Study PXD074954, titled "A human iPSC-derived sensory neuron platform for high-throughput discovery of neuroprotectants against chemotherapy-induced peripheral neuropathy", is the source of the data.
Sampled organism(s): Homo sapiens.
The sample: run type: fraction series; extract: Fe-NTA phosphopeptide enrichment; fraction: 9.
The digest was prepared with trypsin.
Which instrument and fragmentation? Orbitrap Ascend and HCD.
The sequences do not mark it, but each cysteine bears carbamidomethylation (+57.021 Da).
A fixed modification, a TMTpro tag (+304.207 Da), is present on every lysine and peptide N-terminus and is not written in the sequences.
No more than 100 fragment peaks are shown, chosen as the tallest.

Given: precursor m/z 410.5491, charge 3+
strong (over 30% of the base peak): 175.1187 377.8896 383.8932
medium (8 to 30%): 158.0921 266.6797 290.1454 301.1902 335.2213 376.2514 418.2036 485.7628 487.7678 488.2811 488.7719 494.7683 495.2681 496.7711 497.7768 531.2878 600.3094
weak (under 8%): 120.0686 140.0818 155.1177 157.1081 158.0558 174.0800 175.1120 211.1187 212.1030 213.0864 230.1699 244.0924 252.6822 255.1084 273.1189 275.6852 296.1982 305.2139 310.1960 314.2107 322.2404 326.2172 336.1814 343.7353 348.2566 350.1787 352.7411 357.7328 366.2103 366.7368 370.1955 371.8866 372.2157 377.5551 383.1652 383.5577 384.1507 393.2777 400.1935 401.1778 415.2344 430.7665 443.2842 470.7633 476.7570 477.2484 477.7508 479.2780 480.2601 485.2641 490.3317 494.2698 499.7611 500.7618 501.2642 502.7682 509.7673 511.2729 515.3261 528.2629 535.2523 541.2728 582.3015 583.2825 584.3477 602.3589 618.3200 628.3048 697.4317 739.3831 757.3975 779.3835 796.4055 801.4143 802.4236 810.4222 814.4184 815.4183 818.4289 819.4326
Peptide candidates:
#1 ARS[Phospho]LQDR	0.99
PTMs: phosphorylation on S3 | Elemental formula: C41[13C]7H86N15[15N]2O18P | Calculated monoisotopic mass: 1228.6250 Da | Mass error: +0.4 ppm | Explained intensity: 46% | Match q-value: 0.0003 | Protein: Ubiquitin carboxyl-terminal hydrolase 54 (USP54, Q70EL1) | Protein positions: 858-864 | Taxon: Homo sapiens | Order not shown by the fragments: none
Labelled peaks:
175.1187,y1
377.8896,parent-H3PO4+++
600.3094,y5-H3PO4
266.6797,b2++
531.2878,y4
418.2036,y3
301.1902,b3-H3PO4++
158.0921,y1-NH3
376.2514,b1
290.1454,y2
479.2780,b6-H3PO4++
401.1778,y3-NH3
273.1189,y2-NH3
350.1787,b3++
357.7328,b4-H3PO4++
515.3261,b2-NH3
348.2566,a1
400.1935,y3-H2O
528.2629,b6++
305.2139,intact tag
157.1081,y1-H2O
244.0924,QD internal